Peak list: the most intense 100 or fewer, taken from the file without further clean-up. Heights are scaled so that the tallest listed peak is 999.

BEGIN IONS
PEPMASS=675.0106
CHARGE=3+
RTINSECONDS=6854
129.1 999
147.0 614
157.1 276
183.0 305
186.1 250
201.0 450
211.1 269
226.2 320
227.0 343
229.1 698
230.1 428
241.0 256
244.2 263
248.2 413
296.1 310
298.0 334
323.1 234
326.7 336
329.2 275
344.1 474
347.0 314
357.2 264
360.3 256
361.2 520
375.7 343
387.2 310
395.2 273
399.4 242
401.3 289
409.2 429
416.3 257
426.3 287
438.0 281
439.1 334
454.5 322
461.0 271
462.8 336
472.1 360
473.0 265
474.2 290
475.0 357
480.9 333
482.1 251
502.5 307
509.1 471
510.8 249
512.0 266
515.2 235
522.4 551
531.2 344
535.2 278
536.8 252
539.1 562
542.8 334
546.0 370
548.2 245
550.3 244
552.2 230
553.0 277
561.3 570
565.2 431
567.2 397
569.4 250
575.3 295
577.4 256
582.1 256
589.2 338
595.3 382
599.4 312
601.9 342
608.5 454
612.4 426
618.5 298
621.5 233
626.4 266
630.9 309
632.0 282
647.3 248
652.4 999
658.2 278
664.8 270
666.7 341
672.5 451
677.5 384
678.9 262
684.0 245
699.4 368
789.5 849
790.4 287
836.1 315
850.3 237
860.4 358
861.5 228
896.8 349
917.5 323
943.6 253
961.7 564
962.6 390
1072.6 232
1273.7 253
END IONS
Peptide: LDDKPT(ph)PSQTALDSLLTK (95%) or LDDKPTPS(ph)QTALDSLLTK (5%)
Calculated mass: 2021.9922 Da
Error: +8.8 ppm
Intensity explained: 29%
Backbone bonds with an ion: 13 of 17
Protein match: Glycolytic genes transcriptional activator GCR1 (GCR1, P07261)
Residues: 442-459
Organism: Saccharomyces cerevisiae
Precursor neutral mass: 2022.010 Da
Ion assignments (first sequence): {"147.0": "y1", "248.2": "y2", "361.2": "y3", "474.2": "y4", "561.3": "y5", "789.5": "y7", "395.2": "y7++", "860.4": "y8", "961.7": "y9", "589.2": "y11++", "1273.7": "y12", "229.1": "b2", "344.1": "b3", "569.4": "b5", "129.1": "y1-H2O", "1072.6": "y10-NH3", "678.9": "y13-H3PO4++", "211.1": "b2-H2O", "552.2": "b5-NH3", "326.7": "b6-H3PO4++", "375.7": "b6++ or b7-H3PO4++", "790.4": "y7 isotope", "861.5": "y8 isotope", "962.6": "y9 isotope"}

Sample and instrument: The sample was prepared from Saccharomyces cerevisiae. Proteins reduced/alkylated (TCEP, iodoacetamide), digested with LysC then trypsin, C18 desalted, phosphopeptides enriched with Ti(IV)-IMAC (flow-through kept for total protein); label-free LC-MS/MS on Orbitrap Fusion Lumos. The enzyme used for digestion was trypsin. MS/MS acquired on Orbitrap Fusion Lumos. Fragment masses are of low resolution, good to about 0.5 m/z.